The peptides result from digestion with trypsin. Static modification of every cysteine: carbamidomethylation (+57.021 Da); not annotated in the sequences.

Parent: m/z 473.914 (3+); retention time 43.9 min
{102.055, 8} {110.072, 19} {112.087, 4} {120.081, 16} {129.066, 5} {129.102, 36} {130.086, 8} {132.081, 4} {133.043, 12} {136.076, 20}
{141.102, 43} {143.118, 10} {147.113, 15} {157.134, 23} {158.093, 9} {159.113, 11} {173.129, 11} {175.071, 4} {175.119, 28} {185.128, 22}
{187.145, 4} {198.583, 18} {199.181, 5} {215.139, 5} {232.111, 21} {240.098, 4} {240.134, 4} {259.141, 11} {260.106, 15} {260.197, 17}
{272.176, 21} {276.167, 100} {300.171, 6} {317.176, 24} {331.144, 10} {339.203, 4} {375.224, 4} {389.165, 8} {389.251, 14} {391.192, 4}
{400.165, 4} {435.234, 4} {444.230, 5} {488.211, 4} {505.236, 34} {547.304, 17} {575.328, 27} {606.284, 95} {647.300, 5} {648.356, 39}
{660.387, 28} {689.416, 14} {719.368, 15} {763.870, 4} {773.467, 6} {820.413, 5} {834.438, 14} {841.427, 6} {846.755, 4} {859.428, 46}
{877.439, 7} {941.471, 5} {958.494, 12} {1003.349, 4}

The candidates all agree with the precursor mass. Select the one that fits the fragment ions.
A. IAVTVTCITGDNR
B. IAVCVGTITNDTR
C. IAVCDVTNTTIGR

Answer: B
Matched b and y ions by option: 2 for A, 10 for B and 3 for C.

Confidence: 99%
Assigned peaks: 112.087: R-NH3 immonium, 133.043: C(cam) immonium, 157.134: a2, 158.093: y1-NH3, 175.119: y1, 185.128: b2, 187.145: TI-CO internal, 215.139: TI internal, 232.111: VC-CO internal, 259.141: y2-NH3, 260.106: VC internal, 276.167: y2, 331.144: AVC internal, 391.192: y3, 444.230: b4, 488.211: y4-NH3, 505.236: y4, 606.284: y5, 719.368: y6, 820.413: y7, 859.428: y8-H2O, 877.439: y8, 958.494: y9-H2O